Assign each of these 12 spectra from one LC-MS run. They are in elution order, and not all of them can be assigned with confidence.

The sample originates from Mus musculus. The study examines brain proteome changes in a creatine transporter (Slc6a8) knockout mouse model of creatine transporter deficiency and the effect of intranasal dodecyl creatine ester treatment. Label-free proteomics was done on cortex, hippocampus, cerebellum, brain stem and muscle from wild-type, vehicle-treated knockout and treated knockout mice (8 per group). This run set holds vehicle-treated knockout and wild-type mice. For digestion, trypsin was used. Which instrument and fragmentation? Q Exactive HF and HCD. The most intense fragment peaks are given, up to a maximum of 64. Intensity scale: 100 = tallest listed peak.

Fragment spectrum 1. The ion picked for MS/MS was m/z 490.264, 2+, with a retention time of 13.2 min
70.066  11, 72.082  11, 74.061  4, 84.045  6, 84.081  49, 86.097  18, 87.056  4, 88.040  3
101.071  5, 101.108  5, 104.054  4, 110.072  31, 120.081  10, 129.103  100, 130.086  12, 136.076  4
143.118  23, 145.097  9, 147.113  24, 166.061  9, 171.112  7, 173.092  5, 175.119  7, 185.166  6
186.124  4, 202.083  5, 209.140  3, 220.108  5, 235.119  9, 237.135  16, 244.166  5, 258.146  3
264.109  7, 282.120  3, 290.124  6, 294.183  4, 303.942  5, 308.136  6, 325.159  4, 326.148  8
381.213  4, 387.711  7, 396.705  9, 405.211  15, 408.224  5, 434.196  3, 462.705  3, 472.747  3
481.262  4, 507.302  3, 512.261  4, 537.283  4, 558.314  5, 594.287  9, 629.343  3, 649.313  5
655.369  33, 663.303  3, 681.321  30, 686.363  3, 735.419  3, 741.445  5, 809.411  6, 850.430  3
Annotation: y1 = 147.113; y2 = 294.183; y3 = 408.224; y5 = 594.287; y6 = 681.321; y7 = 809.411; y7++ = 405.211; b2 = 171.112; y1-H2O = 129.103; y1-NH3 = 130.086; a2 = 143.118; precursor-H2O++ = 481.262; imm E-H2O = 84.045; imm K-NH3 = 84.081; imm L/I = 86.097; imm N = 87.056; imm K = 101.108; imm F = 120.081
Best match: GLKSGENFK, probability 0.99
Chemical formula: C43H70N12O14
Theoretical neutral mass: 978.5134 Da
Species: Mus musculus
Order not shown by the fragments: G1-L2, G5-E6

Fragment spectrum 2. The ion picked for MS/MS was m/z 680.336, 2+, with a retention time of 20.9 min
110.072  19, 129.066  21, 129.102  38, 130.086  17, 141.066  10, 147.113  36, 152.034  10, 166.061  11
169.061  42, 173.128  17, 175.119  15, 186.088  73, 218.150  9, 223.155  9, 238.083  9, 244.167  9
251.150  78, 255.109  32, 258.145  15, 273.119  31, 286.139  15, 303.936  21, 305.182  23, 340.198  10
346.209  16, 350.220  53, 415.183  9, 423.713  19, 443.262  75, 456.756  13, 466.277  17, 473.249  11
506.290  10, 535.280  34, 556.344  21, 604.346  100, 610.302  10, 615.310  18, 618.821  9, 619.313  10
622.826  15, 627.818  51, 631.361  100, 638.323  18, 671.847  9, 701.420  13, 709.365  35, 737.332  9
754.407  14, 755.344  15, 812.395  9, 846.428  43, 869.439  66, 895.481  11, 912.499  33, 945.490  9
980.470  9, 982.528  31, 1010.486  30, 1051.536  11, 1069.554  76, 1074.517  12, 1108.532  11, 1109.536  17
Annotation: y1 = 175.119; y3 = 466.277; y5 = 638.323; y6 = 709.365; y7 = 846.428; y7++ = 423.713; y8 = 945.490; y8++ = 473.249; y9 = 1074.517; y11++ = 622.826; b3 = 286.139; b4 = 415.183; a3 = 258.145; imm H = 110.072
Best match: DGIEVHAGDKYR, probability 0.99
Chemical formula: C58H90N18O20
Theoretical neutral mass: 1358.6579 Da
Species: Mus musculus
Order not shown by the fragments: G2-I3, G8-D9, K10-Y11

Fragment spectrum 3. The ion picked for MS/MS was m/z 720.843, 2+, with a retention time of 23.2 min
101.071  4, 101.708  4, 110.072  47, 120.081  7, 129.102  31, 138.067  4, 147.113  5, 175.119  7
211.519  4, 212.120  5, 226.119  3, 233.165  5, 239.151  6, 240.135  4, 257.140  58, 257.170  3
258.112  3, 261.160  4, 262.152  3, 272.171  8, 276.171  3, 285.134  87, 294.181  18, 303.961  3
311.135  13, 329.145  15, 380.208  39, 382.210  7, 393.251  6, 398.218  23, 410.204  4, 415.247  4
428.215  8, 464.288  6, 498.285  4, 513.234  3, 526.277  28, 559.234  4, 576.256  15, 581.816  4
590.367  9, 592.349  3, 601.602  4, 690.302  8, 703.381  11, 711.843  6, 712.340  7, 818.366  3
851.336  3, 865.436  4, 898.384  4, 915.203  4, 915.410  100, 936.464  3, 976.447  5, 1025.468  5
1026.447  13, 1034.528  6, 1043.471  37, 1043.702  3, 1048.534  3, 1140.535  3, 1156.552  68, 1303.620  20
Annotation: y1 = 175.119; y2 = 262.152; y5 = 576.256; y6 = 690.302; y7 = 818.366; y8 = 915.410; y9 = 1043.471; y10 = 1156.552; y11 = 1303.620; b2 = 285.134; b3 = 398.218; b4 = 526.277; b7 = 865.436; y5-NH3 = 559.234; y8-NH3 = 898.384; y9-H2O = 1025.468; y9-NH3 = 1026.447; y9-H2O++ = 513.234; b3-H2O = 380.208; a2 = 257.140; a4 = 498.285; precursor-H2O++ = 711.843; precursor-NH3++ = 712.340; internal-QP = 226.119; internal-FI-CO = 233.165; internal-FI = 261.160; imm Q = 101.071; imm H = 110.072; imm F = 120.081
Best match: HFIQPQNPC[+57.0215]GSR, probability 0.99
Chemical formula: C61H93N21O18S
Theoretical neutral mass: 1439.6728 Da
Species: Mus musculus
Order not shown by the fragments: P8-G10

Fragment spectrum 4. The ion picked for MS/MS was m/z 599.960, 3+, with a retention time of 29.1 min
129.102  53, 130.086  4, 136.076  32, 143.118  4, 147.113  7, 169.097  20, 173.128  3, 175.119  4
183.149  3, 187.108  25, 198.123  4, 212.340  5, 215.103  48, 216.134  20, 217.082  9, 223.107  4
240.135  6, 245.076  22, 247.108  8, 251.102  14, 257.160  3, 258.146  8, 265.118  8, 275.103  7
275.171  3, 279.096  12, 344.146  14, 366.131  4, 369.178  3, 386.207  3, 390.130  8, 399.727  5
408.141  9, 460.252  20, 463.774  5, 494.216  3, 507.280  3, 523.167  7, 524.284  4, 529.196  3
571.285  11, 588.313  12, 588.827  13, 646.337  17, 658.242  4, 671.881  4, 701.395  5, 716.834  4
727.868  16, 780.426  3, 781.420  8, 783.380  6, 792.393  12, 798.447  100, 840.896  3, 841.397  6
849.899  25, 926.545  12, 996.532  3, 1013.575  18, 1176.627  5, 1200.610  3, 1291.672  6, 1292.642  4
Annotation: y1 = 147.113; y2 = 275.171; y4 = 460.252; y5 = 588.313; y6 = 701.395; y7 = 798.447; y7++ = 399.727; y8 = 926.545; y8++ = 463.774; y9 = 1013.575; y10 = 1176.627; y10++ = 588.827; y11 = 1291.672; y11++ = 646.337; y12++ = 727.868; y13++ = 792.393; y14++ = 849.899; b2 = 215.103; b3 = 344.146; y1-H2O = 129.102; y1-NH3 = 130.086; y2-H2O = 257.160; y2-NH3 = 258.146; y3-NH3 = 386.207; y5-NH3 = 571.285; y7-NH3 = 781.420; y13-H2O++ = 783.380; y14-H2O++ = 840.896; y14-NH3++ = 841.397; a2 = 187.108; internal-SK-H2O = 198.123; internal-SK = 216.134; internal-DE-CO = 217.082; internal-YS-CO = 223.107; internal-DE = 245.076; internal-YS = 251.102; internal-YD = 279.096; internal-DYS = 366.131; internal-DEY-H2O = 390.130; internal-DEY = 408.141; internal-DEYD = 523.167; internal-PIQGQ = 524.284; internal-YDYS = 529.196; imm Y = 136.076
Best match: VDEYDYSKPIQGQQK, probability 0.99
Chemical formula: C79H120N20O28
Theoretical neutral mass: 1796.8581 Da
Species: Mus musculus
Order not shown by the fragments: G12-Q13

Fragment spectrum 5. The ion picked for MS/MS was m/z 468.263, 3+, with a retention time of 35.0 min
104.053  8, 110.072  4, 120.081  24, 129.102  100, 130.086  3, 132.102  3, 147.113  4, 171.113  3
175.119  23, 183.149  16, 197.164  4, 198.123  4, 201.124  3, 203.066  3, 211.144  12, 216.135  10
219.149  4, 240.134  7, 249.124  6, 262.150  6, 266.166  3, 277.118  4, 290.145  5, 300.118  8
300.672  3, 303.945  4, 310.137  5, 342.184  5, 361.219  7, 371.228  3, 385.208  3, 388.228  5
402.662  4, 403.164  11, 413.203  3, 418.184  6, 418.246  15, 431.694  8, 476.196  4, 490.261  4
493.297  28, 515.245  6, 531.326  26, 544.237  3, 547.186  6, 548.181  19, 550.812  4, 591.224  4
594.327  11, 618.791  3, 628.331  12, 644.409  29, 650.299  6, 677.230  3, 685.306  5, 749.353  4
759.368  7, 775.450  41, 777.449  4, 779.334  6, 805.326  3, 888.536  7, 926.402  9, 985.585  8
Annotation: y1 = 175.119; y2 = 290.145; y3 = 418.246; y4 = 531.326; y4++ = 266.166; y5 = 644.409; y6 = 775.450; y6++ = 388.228; y7 = 888.536; y8 = 985.585; y8++ = 493.297; y9++ = 550.812; y10++ = 594.327; b2 = 216.135; b5 = 515.245; b6 = 628.331; b7 = 759.368; b2-H2O = 198.123; b5-H2O++ = 249.124; internal-PI-CO = 183.149; internal-SD = 203.066; internal-PI = 211.144; internal-SDP = 300.118; internal-PIM = 342.184; internal-SDPI = 413.203; imm M = 104.053
Best match: SKSDPIMLLKDR, probability 0.98
Chemical formula: C60H107N17O19S
Theoretical neutral mass: 1401.7650 Da
Species: Mus musculus
Order not shown by the fragments: S1-K2

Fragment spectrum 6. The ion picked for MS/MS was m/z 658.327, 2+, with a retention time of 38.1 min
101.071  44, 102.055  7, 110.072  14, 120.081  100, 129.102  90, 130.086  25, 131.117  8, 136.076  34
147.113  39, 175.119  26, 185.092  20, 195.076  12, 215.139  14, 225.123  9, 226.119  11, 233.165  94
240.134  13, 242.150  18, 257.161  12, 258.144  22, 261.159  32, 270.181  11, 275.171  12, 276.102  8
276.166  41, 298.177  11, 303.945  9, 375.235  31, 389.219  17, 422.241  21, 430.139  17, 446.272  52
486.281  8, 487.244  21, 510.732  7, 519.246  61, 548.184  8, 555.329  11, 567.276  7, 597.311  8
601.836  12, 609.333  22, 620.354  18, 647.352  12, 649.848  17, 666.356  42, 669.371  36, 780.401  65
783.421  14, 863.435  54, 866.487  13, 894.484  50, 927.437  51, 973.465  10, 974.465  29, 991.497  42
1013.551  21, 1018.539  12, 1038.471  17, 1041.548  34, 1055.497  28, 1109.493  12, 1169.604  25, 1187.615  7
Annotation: y1 = 175.119; y2 = 276.166; y3 = 375.235; y4 = 446.272; y5 = 609.333; y6 = 666.356; y7 = 780.401; y8 = 927.437; y9 = 1055.497; b2 = 261.159; b3 = 389.219; y8-CH4SO = 863.435; y9-CH4SO = 991.497; y9-NH3 = 1038.471; y9-H2O++ = 519.246; a2 = 233.165; internal-LQ = 242.150; internal-QM[+15.9949] = 276.102; imm Q = 101.071; imm F = 120.081; imm Y = 136.076
Best match: FLQM[+15.9949]NGYAVTR, probability 0.99
Chemical formula: C58H90N16O17S
Theoretical neutral mass: 1314.6391 Da
Species: Mus musculus
Order not shown by the fragments: F1-L2

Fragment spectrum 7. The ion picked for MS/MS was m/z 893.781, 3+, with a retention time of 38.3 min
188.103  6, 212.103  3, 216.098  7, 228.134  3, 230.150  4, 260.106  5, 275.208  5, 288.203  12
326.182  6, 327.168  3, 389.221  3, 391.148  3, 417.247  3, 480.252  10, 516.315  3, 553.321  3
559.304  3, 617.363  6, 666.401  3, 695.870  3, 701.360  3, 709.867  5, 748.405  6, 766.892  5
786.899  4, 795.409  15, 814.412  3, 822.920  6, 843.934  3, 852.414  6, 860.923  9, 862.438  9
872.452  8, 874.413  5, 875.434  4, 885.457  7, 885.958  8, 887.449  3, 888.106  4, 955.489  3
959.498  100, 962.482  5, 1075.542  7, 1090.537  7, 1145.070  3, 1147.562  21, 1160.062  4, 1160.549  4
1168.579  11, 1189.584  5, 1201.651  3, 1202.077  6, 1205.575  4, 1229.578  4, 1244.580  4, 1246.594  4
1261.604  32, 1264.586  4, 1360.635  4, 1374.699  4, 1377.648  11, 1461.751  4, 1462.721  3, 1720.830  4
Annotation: y2 = 288.203; y3 = 417.247; y4 = 516.315; y5 = 617.363; y6 = 748.405; y7 = 862.438; y8 = 959.498; y8++ = 480.252; y9 = 1090.537; y10 = 1147.562; y11 = 1261.604; y12 = 1374.699; y20++ = 1168.579; b2 = 216.098; b12++ = 709.867; b13++ = 766.892; b14++ = 795.409; b15 = 1720.830; b15++ = 860.923; y11-NH3 = 1244.580; y20-NH3++ = 1160.062; b3-H2O = 326.182; b3-NH3 = 327.168; b12-NH3++ = 701.360; b15-NH3++ = 852.414; a2 = 188.103; precursor-NH3+++ = 888.106; internal-PN = 212.103; internal-IN = 228.134; internal-TK = 230.150; internal-KPY = 389.221
Best match: NTKPYKKDENSINGMPNMTVELR, probability 0.99
Chemical formula: C113H187N33O38S2
Theoretical neutral mass: 2678.3156 Da
Species: Mus musculus
Order not shown by the fragments: N1-T2, P4-S11, L22-R23

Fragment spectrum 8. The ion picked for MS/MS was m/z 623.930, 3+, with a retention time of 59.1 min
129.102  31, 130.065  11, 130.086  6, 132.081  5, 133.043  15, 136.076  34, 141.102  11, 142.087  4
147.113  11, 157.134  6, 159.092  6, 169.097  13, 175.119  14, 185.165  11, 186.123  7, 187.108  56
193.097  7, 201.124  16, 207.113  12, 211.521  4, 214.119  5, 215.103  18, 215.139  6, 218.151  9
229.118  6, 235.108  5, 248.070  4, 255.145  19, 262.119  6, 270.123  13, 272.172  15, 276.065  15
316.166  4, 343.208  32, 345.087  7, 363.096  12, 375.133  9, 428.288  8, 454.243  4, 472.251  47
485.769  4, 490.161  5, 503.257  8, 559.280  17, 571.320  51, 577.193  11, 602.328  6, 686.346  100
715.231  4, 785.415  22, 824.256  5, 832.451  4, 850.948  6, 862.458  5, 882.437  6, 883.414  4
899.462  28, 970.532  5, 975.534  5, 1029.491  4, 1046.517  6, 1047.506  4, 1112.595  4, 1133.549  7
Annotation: y1 = 175.119; y2 = 272.172; y3 = 343.208; y4 = 472.251; y5 = 571.320; y6 = 686.346; y7 = 785.415; y8 = 899.462; y9 = 1046.517; y10 = 1133.549; b2 = 215.103; b3 = 375.133; b4 = 490.161; b5 = 577.193; b7 = 824.256; y2-NH3 = 255.145; y4-H2O = 454.243; y8-NH3 = 882.437; y9-NH3 = 1029.491; a2 = 187.108; internal-AP-CO = 141.102; internal-AP = 169.097; internal-NV-CO = 186.123; internal-VE-CO = 201.124; internal-SF-CO = 207.113; internal-NV = 214.119; internal-VE = 229.118; internal-SF = 235.108; internal-SC[+57.0215] = 248.070; internal-FN = 262.119; internal-C[+57.0215]D = 276.065; internal-C[+57.0215]DS-H2O = 345.087; internal-C[+57.0215]DS = 363.096; imm C(cam) = 133.043
Best match: DVC[+57.0215]DSC[+57.0215]SFNVDVEAPR, probability 0.99
Chemical formula: C75H116N22O30S2
Theoretical neutral mass: 1868.7669 Da
Species: Mus musculus
Order not shown by the fragments: D1-V2

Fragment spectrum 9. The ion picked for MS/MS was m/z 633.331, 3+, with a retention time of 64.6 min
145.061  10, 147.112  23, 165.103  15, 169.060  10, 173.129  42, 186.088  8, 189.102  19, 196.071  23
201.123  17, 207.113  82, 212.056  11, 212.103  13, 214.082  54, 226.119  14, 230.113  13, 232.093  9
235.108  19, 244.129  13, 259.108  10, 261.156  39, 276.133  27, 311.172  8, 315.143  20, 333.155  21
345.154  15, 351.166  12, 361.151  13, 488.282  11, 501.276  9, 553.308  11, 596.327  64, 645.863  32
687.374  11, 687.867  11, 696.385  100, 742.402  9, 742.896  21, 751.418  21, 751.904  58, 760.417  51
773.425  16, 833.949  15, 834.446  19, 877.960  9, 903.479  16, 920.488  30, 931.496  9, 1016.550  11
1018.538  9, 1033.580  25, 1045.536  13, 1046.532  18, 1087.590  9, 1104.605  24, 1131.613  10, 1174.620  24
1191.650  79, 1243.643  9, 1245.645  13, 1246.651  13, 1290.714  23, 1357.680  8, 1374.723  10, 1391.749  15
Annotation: y1 = 147.112; y2 = 261.156; y4 = 488.282; y6 = 773.425; y7 = 920.488; y8 = 1033.580; y9 = 1104.605; y10 = 1191.650; y10++ = 596.327; y11 = 1290.714; y11++ = 645.863; y12++ = 696.385; y13++ = 760.417; y14++ = 833.949; b2 = 145.061; b3 = 232.093; y2-NH3 = 244.129; y8-NH3 = 1016.550; y9-NH3 = 1087.590; y10-NH3 = 1174.620; y12-H2O++ = 687.374; y12-NH3++ = 687.867; y13-NH3++ = 751.904; b3-H2O = 214.082; b4-H2O = 361.151; internal-TV-CO = 173.129; internal-TV = 201.123; internal-SF-CO = 207.113; internal-QT-H2O = 212.103; internal-QT = 230.113; internal-SF = 235.108; internal-FQ = 276.133; y14++ isotope = 834.446
Best match: GSSFQTVSALFRENLNK, probability 0.99
Chemical formula: C83H132N24O27
Theoretical neutral mass: 1896.9694 Da
Order not shown by the fragments: G1-S2, R12-E13, N14-L15

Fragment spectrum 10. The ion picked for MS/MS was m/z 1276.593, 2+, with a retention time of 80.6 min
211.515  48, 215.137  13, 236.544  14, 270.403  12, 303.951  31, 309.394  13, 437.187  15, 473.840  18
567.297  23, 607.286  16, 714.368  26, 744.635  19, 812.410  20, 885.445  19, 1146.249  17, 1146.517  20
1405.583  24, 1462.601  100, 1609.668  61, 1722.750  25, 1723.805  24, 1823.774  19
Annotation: y4 = 567.297; y5 = 714.368; y7 = 885.445; y9 = 1146.517; y12 = 1405.583; y13 = 1462.601; y14 = 1609.668; y15 = 1722.750; y16 = 1823.774; b8-H2O = 812.410; internal-LT = 215.137
Best match: AVLTSQETLFGGSDC[+57.0215]TGNFC[+57.0215]LFK, probability 0.90
Chemical formula: C111H170N28O37S2
Theoretical neutral mass: 2551.1723 Da
Species: Mus musculus
Order not shown by the fragments: A1-E7, G12-D14, C15-T16, G17-N18, C20-K23

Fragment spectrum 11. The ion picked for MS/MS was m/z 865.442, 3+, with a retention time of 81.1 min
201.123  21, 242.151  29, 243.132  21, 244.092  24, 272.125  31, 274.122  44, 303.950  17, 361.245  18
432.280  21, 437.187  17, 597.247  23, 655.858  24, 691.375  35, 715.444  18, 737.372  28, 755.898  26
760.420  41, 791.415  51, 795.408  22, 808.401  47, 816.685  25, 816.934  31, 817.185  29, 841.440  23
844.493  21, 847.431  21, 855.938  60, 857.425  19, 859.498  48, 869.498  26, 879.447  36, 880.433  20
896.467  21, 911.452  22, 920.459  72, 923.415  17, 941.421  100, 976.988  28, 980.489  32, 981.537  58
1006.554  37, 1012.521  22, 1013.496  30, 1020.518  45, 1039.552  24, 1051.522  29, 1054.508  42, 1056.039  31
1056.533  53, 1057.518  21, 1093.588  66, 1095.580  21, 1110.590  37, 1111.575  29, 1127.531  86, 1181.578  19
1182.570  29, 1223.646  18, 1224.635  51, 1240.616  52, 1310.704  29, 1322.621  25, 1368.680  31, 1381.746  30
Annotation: y6 = 715.444; y7 = 844.493; y8 = 981.537; y9 = 1110.590; y11 = 1310.704; y11++ = 655.858; y12 = 1381.746; y12++ = 691.375; y13++ = 755.898; y14++ = 791.415; y15++ = 855.938; y16++ = 920.459; y17++ = 976.988; y18++ = 1012.521; y19++ = 1056.039; b2 = 243.132; y15-NH3++ = 847.431; y16-H2O++ = 911.452; y19++ isotope = 1056.533
Best match: LELQSALEEAEASLEHEEGKILR, probability 0.90
Chemical formula: C111H184N30O41
Theoretical neutral mass: 2593.3235 Da
Order not shown by the fragments: L1-E2, L3-Q4, S13-L14, E18-R23
Further peaks fit a co-eluting peptide: DGVLLRDDENLQMSFVDNVATLK, 3+, precursor 864.77. Ions: b3 = 272.125; y3 = 361.245; y4 = 432.280; y7 = 760.420; y9 = 1006.554; b9 = 1013.496; y10 = 1093.588; b10 = 1127.531; y11 = 1224.635; b11 = 1240.616; b12 = 1368.680

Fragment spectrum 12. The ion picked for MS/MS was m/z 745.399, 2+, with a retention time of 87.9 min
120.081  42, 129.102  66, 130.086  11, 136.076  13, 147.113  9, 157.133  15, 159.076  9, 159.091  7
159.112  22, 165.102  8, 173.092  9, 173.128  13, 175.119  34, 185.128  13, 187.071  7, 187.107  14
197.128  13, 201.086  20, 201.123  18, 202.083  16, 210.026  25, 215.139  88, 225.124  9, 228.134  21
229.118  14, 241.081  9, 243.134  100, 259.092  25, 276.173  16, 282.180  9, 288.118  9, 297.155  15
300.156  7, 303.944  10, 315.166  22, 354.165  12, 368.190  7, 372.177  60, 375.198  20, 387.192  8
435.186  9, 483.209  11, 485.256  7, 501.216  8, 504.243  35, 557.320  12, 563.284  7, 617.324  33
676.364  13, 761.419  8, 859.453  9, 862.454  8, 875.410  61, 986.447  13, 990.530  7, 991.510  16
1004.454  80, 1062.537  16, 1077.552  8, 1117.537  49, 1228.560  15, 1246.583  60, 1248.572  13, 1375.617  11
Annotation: y1 = 175.119; y7 = 862.454; y8 = 991.510; b4-H2O = 368.190
Best match: VAQSLEVKGSRC[+57.0215]R, probability 0.80; or something unlisted, probability 0.20
Further peaks fit a co-eluting peptide: IEELEEEIEAER, 2+, precursor 744.86. Ions: b2 = 243.134; b3 = 372.177; y3 = 375.198; y4 = 504.243; y5 = 617.324; y7 = 875.410; y8 = 1004.454; y9 = 1117.537; y10 = 1246.583; y11 = 1375.617